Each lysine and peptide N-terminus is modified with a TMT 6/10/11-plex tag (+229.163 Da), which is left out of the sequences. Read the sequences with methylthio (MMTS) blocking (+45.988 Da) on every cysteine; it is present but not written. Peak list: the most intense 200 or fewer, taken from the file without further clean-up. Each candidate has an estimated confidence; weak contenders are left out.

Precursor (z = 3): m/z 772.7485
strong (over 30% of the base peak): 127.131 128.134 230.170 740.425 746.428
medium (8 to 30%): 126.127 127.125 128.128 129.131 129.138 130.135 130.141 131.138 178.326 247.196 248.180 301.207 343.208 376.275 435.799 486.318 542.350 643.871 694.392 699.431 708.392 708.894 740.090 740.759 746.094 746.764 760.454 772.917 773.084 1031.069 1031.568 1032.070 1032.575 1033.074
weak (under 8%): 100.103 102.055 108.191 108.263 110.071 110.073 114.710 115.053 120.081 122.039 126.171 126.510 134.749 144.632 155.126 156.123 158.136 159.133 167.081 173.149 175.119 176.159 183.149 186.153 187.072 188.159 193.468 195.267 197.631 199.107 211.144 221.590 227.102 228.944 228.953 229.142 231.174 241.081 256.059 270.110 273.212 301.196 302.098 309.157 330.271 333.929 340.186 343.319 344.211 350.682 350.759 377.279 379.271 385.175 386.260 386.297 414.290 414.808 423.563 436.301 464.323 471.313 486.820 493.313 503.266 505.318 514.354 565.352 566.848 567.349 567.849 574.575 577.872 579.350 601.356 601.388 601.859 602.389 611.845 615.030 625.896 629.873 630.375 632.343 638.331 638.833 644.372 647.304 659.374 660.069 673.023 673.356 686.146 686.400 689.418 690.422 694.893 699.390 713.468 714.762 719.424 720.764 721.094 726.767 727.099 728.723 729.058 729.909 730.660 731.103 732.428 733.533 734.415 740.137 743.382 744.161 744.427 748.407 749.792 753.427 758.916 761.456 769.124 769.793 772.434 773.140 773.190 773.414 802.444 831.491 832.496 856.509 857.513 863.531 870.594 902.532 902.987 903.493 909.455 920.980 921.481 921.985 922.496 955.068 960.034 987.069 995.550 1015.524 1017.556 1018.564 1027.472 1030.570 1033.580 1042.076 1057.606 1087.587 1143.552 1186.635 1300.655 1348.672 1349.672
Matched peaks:
y1 +K: 376.275
y2 +K: 733.533
y3 +H: 870.594
y3^2: 435.799
y4^2 +D: 493.313
y5^2 +F: 566.848
y8^2 +ADS(+79.97): 743.382
b1 +A: 301.207
b2 +I: 414.290
b3 +G: 471.313
b4 +A: 542.350
b5 +F: 689.418
b6 +A: 760.454
b7 +A: 831.491
b8 +A: 902.532
b9 +D: 1017.556
y6-H3PO4^2: 601.356
y8-H3PO4^2: 694.392
y9-H3PO4^2: 729.909
y13-H3PO4^2: 902.987
b12-H3PO4: 1348.672
a1: 273.212
a2: 386.297
a4: 514.354
precursor-H3PO4^3: 740.090
Imm-H: 110.071
Imm-F: 120.081
whole tag: 230.170
reporter: 126.127
reporter: 127.125
reporter: 127.131
reporter: 128.128
reporter: 128.134
reporter: 129.131
reporter: 129.138
reporter: 130.135
reporter: 130.141
reporter: 131.138
whole tag iso1: 231.174
y1 iso1: 377.279
y3^2 iso1: 436.301
y5^2 iso1: 567.349
y5^2 iso2: 567.849
y6-H3PO4^2 iso1: 601.859
b5 iso1: 690.422
y8-H3PO4^2 iso1: 694.893
b6 iso1: 761.456
b7 iso1: 832.496
y13-H3PO4^2 iso1: 903.493
b9 iso1: 1018.564
b12-H3PO4 iso1: 1349.672
Likeliest peptide: AIGAFAAADS(+79.97)FDHKK - 99%
PTMs: phosphorylation on S10
Chemical formula: C94[13C]12H166N22[15N]3O30P
Order taken from the database: none

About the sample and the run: The specimen is from Mus musculus. Recorded for this sample: strain: C57BL/6J; material: quadriceps muscle; extract: TiO2 phosphopeptide enrichment (acetyl-lysine flow-through); sex: male; mixed groups: young, aged, aged + Corylin, pooled reference. Proteins were proteolysed with trypsin. Mass spectrometer: Orbitrap Fusion Lumos.